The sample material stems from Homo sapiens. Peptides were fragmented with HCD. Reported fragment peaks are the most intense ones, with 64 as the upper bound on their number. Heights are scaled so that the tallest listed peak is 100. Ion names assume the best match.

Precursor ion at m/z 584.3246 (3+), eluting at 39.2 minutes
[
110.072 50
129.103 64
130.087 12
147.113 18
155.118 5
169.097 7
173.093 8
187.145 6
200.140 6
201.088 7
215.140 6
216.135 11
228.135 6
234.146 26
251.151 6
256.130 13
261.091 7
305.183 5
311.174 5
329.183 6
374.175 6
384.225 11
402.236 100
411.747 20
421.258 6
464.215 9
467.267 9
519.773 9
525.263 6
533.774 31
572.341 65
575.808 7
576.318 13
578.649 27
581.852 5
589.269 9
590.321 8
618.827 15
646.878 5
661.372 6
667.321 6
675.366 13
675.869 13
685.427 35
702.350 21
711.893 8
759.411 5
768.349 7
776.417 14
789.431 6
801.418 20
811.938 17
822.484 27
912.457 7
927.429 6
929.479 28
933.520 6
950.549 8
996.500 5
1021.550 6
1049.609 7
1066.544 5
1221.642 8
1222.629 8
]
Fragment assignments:
- 147.113: y1
- 234.146: y2
- 305.183: y3
- 402.236: y4
- 572.341: y6
- 685.427: y7
- 822.484: y8
- 411.747: y8++
- 950.549: y9
- 1049.609: y10
- 581.852: y11++
- 711.893: y13++
- 776.417: y14++
- 811.938: y15++
- 200.140: b2
- 329.183: b3
- 589.269: b5
- 702.350: b6
- 801.418: b7
- 929.479: b8
- 1066.544: b9
- 533.774: b9++
- 590.321: b10++
- 618.827: b11++
- 675.366: b12++
- 759.411: b14++
- 129.103: y1-H2O
- 130.087: y1-NH3
- 216.135: y2-H2O
- 384.225: y4-H2O
- 933.520: y9-NH3
- 467.267: y9-NH3++
- 311.174: b3-H2O
- 912.457: b8-NH3
- 525.263: b9-NH3++
- 578.649: precursor-NH3+++
- 169.097: int(PA)
- 173.093: int(AE-CO)
- 201.088: int(AE)
- 228.135: int(VQ)
- 251.151: int(HI)
- 256.130: int(PAS)
- 261.091: int(EM)
- 374.175: int(MEL)
- 421.258: int(HIGI)
- 110.072: imm H
- 675.869: b12++ iso1
Candidate: KAEMELVQHIGIPASK [99%]
Molecular formula: C77H131N21O23S
Theoretical neutral mass: 1749.9447 Da
Error: +4.1 ppm
Cleavages seen: 14 of 15
From protein: Antizyme inhibitor 2 (AZIN2, Q96A70)
Protein positions: 93-108
Precursor neutral mass: 1749.952 Da